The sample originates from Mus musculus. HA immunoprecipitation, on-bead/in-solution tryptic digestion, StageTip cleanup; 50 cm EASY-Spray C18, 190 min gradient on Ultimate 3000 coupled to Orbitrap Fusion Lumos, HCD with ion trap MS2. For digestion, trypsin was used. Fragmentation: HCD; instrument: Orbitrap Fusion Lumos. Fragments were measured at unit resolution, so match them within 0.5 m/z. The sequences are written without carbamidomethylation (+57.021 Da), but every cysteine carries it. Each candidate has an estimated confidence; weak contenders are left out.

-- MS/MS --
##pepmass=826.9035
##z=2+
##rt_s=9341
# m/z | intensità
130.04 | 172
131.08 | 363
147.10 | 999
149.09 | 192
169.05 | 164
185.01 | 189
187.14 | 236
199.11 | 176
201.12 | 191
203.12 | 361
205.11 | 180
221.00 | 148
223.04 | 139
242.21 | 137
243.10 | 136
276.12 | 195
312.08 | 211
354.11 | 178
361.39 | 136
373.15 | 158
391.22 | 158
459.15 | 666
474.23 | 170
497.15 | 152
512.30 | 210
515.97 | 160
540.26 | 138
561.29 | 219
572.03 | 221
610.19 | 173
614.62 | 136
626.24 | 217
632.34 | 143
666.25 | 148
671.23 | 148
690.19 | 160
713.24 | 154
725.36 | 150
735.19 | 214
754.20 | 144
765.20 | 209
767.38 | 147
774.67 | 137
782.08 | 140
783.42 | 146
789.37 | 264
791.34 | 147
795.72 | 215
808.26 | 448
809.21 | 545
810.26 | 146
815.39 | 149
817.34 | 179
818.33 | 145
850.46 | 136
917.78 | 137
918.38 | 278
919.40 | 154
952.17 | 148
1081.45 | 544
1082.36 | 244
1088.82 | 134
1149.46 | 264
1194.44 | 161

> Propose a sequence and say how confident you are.
- (ac)-ASEELYEVESIVDK, 0.90

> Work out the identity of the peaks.
130.04 [y1-NH3], 147.10 [y1], 201.12 [b2], 312.08 [b3-H2O], 459.15 [b4], 474.23 [y4], 561.29 [y5], 690.19 [y6], 735.19 [b6], 789.37 [y7], 918.38 [y8], 919.40 [y8 M+1], 1081.45 [y9], 1082.36 [y9 M+1], 1194.44 [y10]

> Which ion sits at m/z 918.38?
You are looking at y8 at m/z 918.38, which corresponds to the last 8 residues (EVESIVDK), charge 1+.

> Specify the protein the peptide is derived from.
Isoform 2 of Chromodomain Y-like protein (Cdyl, Q9WTK2-2), residues 2 to 15.

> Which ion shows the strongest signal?
The peak at m/z 147.10 comes from y1, that is, the last residue (K), charge 1+.